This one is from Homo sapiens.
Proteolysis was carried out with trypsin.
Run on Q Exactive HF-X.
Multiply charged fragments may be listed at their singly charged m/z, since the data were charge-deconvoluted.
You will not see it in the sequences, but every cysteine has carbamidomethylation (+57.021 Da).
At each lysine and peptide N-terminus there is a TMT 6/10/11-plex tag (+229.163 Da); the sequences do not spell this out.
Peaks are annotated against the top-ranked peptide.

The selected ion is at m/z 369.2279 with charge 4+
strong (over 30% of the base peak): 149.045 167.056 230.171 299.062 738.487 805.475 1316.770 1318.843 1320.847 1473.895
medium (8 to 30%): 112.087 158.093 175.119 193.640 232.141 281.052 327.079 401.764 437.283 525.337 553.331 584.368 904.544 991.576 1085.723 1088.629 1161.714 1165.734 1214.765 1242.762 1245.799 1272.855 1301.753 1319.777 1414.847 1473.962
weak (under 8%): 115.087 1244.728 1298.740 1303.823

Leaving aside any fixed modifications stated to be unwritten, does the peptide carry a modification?
No.

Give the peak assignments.
112.087 Imm-R-NH3, 158.093 y1-NH3, 175.119 y1, 193.640 b1++, 230.171 tag ion, 232.141 y2, 553.331 b3-NH3, 805.475 y5, 904.544 y6, 991.576 y7, 1088.629 y8, 1214.765 a7, 1242.762 b7, 1473.895 prec

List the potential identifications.
1. RPSVSKEGR (confident, 99%)

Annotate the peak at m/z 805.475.
m/z 805.475 is labelled y5, which refers to the last 5 residues (SKEGR), charge 1+.